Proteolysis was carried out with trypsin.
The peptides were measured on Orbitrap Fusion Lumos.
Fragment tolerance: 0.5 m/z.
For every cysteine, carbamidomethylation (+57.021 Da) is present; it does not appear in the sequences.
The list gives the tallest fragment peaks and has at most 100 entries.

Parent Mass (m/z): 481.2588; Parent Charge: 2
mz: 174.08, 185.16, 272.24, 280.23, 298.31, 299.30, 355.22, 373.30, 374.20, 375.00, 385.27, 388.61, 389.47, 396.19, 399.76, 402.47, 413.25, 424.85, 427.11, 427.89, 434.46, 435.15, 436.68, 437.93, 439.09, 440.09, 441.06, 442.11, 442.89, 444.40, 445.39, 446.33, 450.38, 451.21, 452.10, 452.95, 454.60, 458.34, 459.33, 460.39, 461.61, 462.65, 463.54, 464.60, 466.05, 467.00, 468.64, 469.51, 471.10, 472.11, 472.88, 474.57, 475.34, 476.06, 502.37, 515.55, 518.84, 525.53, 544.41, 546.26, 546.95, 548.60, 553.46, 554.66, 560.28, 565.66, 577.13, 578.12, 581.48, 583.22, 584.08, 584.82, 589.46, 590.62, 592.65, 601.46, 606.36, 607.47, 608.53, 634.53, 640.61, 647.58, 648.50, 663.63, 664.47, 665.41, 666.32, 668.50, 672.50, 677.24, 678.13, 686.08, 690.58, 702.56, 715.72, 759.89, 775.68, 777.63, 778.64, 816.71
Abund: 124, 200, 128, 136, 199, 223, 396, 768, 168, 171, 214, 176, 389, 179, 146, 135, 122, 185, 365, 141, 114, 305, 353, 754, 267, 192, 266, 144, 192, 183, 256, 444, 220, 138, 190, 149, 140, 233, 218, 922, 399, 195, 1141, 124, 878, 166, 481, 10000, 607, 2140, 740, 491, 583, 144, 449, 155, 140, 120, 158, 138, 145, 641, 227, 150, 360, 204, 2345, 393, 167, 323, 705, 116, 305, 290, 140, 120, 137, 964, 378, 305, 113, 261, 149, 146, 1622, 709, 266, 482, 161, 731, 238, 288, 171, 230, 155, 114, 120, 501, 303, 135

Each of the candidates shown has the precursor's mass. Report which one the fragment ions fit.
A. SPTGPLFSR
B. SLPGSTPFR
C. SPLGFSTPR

Answer: C
Per candidate, the matched b and y ions number 6 for A, 7 for B and 14 for C.

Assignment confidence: 99%
Marked peaks: 185.16 = b2, 355.22 = b4, 373.30 = y3, 374.20 = y3 M+1, 460.39 = y4, 472.11 = precursor-H2O²⁺, 502.37 = b5, 607.47 = y5, 608.53 = y5 M+1, 664.47 = y6, 665.41 = y6 M+1, 777.63 = y7, 778.64 = y7 M+1